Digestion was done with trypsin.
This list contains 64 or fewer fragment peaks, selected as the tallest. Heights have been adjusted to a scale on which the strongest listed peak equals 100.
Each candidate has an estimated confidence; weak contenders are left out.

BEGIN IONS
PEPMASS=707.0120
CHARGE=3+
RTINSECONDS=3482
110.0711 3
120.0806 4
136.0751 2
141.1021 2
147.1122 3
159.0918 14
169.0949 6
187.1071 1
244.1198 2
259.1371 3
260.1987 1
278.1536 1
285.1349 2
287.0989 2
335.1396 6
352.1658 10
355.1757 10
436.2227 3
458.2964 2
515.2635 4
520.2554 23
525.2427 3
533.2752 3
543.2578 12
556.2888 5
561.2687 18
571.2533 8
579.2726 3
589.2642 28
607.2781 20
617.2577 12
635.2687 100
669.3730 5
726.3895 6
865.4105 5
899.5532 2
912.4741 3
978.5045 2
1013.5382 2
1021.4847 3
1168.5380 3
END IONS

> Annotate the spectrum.
y1 147.1122
y2 278.1536
y4 436.2227
y8 865.4105
b2 285.1349
b5 556.2888
b6 669.3730
b7 726.3895
b8 912.4741
Imm-H 110.0711
Imm-F 120.0806
Imm-W 159.0918

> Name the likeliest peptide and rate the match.
HFSALIGWNDLDNSISAMK
Estimated probability: 99%